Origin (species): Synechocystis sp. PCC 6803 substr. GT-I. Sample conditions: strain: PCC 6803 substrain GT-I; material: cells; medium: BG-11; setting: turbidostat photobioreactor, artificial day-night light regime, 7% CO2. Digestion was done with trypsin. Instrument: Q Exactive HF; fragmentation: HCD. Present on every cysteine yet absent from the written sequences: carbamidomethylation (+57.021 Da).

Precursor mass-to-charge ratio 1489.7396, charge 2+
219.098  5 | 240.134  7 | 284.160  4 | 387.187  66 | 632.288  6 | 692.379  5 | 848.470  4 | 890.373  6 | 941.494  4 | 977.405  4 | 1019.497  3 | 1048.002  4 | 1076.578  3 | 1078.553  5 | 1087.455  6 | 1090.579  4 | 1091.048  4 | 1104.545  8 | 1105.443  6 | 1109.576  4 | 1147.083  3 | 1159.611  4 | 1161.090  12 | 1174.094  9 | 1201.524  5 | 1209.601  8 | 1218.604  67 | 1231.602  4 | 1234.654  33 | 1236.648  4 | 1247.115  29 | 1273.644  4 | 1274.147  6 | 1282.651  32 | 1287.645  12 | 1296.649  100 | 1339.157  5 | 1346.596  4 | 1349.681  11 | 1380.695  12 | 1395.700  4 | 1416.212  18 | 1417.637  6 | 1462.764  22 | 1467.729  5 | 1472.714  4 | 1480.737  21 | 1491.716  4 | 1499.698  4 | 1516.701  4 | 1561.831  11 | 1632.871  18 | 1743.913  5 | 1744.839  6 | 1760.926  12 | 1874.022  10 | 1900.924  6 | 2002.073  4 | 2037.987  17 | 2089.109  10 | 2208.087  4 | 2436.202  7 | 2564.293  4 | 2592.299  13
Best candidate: TSLSQDEESQLQAVLDRHGLLDGVPAAE
Probability correct: 99%
Formula: C125H204N36O48
Precursor mass error: +0.6 ppm
Intensity explained: 87%
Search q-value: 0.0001
Organism: Synechocystis sp.
Observed mass: 2977.465 Da
Marked peaks:
219.098 y2
240.134 internal PAA
284.160 b3-H2O
387.187 y4
632.288 b6
890.373 b8
941.494 y10
977.405 b9
1019.497 b18(2+)
1048.002 b19(2+)
1078.553 y11
1087.455 b10-H2O
1104.545 b20(2+)
1109.576 y21(2+)
1161.090 b21(2+)
1174.094 y22(2+)
1201.524 b11-NH3
1209.601 b22-H2O(2+)
1218.604 b22(2+)
1231.602 y23(2+)
1234.654 y12
1247.115 b23(2+)
1287.645 b24-H2O(2+)
1296.649 b24(2+)
1339.157 y25(2+)
1346.596 b12
1349.681 y13
1380.695 b26(2+)
1395.700 y26(2+)
1416.212 b27(2+)
1417.637 b13
1462.764 y14
1480.737 p-H2O(2+)
1499.698 b14-NH3
1516.701 b14
1561.831 y15
1632.871 y16
1743.913 y17-NH3
1744.839 b16
1760.926 y17
1874.022 y18
1900.924 b17
2002.073 y19
2037.987 b18
2089.109 y20
2208.087 b20
2436.202 b22
2564.293 a24
2592.299 b24